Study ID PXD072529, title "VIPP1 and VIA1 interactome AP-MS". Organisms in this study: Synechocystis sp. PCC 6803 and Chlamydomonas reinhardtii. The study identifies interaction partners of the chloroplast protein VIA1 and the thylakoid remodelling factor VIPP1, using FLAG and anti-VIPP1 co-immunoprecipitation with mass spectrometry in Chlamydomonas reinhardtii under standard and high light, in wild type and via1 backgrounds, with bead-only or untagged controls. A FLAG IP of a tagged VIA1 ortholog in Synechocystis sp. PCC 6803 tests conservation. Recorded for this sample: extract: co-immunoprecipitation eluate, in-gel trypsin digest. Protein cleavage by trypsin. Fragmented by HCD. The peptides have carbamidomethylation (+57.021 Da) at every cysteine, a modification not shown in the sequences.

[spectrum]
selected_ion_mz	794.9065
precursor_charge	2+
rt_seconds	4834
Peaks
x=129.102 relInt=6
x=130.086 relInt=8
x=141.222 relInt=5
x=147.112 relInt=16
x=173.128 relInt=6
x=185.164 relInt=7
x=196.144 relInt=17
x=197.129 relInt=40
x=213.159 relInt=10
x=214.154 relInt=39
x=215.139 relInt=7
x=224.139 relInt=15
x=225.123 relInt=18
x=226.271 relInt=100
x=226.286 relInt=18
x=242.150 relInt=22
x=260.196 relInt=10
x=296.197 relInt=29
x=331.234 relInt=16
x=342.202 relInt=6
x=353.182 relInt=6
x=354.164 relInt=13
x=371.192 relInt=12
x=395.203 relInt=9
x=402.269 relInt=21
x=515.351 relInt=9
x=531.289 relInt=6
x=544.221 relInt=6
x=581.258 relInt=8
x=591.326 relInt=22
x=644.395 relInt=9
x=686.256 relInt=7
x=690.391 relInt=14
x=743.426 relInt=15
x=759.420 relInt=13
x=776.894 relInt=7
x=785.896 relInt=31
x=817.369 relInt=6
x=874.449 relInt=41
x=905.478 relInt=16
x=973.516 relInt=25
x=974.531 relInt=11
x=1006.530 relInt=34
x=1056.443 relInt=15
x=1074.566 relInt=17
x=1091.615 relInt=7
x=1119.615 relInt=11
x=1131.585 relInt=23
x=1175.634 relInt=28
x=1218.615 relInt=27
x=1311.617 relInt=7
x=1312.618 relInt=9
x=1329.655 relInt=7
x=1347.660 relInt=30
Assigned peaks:
y1-H2O: 129.102
y1-NH3: 130.086
y1: 147.112
a2: 214.154
b2-H2O: 224.139
b2-NH3: 225.123
b2: 242.150
y2: 260.196
y3: 331.234
b3-H2O: 353.182
b3-NH3: 354.164
b3: 371.192
y4: 402.269
y5: 515.351
y6: 644.395
y7: 759.420
precursor-H2O²⁺: 785.896
y8: 874.449
y9: 973.516
b10-H2O: 1056.443
y10: 1074.566
y11: 1131.585
y12: 1218.615
y13-H2O: 1329.655
y13: 1347.660
What it could be:
* QLESGTVDDELAALK [firm]
Theoretical neutral mass: 1587.7992 Da
Intensity explained: 49%
Protein match: Chloroplast vesicle-inducing protein in plastids 1 (CHLRE_13g583550v5, Q66YD0)
Location: 237-251
Taxon: Chlamydomonas reinhardtii
Neutral mass: 1587.798 Da
Order taken from the database: Q1-L2